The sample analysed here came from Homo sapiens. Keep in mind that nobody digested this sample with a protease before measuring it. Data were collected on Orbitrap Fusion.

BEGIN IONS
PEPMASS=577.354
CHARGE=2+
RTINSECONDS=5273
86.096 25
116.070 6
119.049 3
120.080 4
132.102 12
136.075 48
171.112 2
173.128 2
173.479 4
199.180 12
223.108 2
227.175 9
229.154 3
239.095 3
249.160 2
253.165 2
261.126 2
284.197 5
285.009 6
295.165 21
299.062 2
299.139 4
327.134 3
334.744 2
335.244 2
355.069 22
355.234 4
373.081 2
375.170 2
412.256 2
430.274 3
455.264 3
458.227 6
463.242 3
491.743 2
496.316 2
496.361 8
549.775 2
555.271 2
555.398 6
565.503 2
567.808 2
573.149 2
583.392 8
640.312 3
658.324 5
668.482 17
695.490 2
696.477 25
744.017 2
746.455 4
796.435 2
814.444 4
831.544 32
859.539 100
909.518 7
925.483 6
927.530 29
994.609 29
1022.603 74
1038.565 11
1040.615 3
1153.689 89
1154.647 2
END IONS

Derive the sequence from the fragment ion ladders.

The precursor appears at m/z 577.354 with charge 2+; its neutral mass is 1152.693 Da.

The y ladder begins at 19.018 (water plus a proton) and is read from the C-terminus:
y1 132.102: +113.084 = L/I
y2 295.165: +163.063 = Y
y3 458.227: +163.062 = Y
y? 814.444: +356.217 = a gap of unknown composition
y? 927.530: +113.086 = L/I
y? 1040.615: +113.085 = L/I
From the last y ion to the whole peptide (MH+): 113.09 = L/I

Beginning at a proton (1.007), read the b ions from the N-terminus:
b2 227.175: +226.168 = maybe L/I + L/I
b4 496.361: +269.186 = a gap (could be L/I + R, in either order)
b5 583.392: +87.031 = S
b6 696.477: +113.085 = L/I
b7 859.539: +163.062 = Y
b8 1022.603: +163.064 = Y
From the final b ion to the full peptide (MH+, water subtracted): 113.09 = L/I

The complement of y 814.444 lies 156.10 from b 496.361: R

LILRSIYYL, calculated mass 1152.691 Da, is the peptide that was matched. Note that the steps do not separate L from I.

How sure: very strong, 99%
Marked peaks:
132.102: y1 +L
295.165: y2 +Y
458.227: y3 +Y
814.444: y6 +RSI
927.530: y7 +L
1040.615: y8 +I
227.175: b2 +LI
496.361: b4 +LR
583.392: b5 +S
696.477: b6 +I
859.539: b7 +Y
430.274: b7++
1022.603: b8 +Y
796.435: y6-H2O
909.518: y7-H2O
455.264: y7-H2O++
199.180: a2
555.398: a5
668.482: a6
831.544: a7
994.609: a8
1153.689: precursor
299.139: YY-CO internal
327.134: YY internal
86.096: immonium L/I
136.075: immonium Y